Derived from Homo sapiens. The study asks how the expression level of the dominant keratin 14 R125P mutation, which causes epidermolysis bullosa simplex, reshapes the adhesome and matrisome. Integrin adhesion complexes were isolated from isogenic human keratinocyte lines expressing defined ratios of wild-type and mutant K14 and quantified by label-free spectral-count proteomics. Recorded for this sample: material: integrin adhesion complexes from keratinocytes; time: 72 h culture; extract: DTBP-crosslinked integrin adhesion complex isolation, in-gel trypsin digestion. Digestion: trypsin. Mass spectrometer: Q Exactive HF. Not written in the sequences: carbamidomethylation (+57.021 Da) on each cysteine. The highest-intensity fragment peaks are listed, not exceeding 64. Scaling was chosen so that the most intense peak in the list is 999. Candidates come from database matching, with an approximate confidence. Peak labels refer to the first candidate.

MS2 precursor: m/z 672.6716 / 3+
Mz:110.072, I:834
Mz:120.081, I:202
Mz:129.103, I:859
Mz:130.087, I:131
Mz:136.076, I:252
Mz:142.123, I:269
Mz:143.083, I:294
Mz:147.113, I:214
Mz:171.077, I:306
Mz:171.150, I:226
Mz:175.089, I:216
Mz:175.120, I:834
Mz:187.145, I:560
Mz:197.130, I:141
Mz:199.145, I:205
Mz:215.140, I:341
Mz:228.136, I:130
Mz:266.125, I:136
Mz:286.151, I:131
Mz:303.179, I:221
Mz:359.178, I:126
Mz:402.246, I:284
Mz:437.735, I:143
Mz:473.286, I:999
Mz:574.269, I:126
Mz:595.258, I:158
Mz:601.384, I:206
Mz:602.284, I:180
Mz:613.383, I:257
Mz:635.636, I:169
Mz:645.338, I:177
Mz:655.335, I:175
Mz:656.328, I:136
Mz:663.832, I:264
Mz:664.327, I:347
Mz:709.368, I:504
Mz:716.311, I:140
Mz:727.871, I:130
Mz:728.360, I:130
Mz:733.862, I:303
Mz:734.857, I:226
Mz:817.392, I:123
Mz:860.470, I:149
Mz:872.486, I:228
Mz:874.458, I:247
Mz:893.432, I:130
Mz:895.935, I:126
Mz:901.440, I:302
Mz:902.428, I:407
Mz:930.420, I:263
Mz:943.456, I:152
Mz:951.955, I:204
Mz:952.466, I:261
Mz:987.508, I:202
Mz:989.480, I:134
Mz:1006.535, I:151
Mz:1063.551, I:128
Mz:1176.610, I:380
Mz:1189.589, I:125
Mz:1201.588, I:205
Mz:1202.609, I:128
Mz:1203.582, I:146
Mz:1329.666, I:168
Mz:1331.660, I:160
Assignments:
175.120: y1
303.179: y2
402.246: y3
473.286: y4
872.486: y7
987.508: y8
1201.588: y10
1329.666: y11
733.862: y12²⁺
901.440: y15²⁺
951.955: y16²⁺
215.140: b2
930.420: b8
286.151: y2-NH3
656.328: y11-H2O²⁺
943.456: y16-NH3²⁺
197.130: b2-H2O
187.145: a2
228.136: internal K[+27.9949]A
266.125: internal HQ
110.072: imm H
120.081: imm F
Match: ITSTFHQDVDGWK[+27.9949]AVQR (confidence 0.65) / something else (confidence 0.35)
Measured neutral mass: 2014.993 Da